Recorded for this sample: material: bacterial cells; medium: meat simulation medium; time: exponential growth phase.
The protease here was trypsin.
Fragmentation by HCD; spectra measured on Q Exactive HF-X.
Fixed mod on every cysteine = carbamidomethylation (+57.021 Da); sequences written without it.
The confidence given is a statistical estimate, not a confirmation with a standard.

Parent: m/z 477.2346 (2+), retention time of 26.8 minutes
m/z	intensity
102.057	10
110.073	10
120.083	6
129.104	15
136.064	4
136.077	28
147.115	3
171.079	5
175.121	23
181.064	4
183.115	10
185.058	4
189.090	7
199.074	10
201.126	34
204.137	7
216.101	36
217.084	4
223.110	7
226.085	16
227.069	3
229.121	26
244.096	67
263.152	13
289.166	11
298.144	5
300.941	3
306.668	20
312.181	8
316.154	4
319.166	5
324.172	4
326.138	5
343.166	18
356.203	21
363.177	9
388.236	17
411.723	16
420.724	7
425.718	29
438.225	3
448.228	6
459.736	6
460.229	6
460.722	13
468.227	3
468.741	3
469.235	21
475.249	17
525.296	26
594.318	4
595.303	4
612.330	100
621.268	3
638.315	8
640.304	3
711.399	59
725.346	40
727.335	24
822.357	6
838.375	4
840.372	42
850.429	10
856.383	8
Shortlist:
1. IDSYYHR (99%)
Elemental formula: C43H60N12O13 | Theoretical neutral mass: 952.4403 Da | Explained intensity: 28% | Backbone bonds with an ion: 6 of 6 | Protein match: ABC transporter ATP-binding protein (RAK27_02760, A0AAW9JVR1) | Organism: Carnobacterium maltaromaticum
Annotation: 175.121 y1 | 312.181 y2 | 475.249 y3 | 638.315 y4 | 725.346 y5 | 363.177 y5²⁺ | 840.372 y6 | 229.121 b2 | 316.154 b3 | 822.357 y6-H2O | 298.144 b3-H2O | 201.126 a2 | 468.227 parent-H2O²⁺ | 110.073 immonium H | 136.077 immonium Y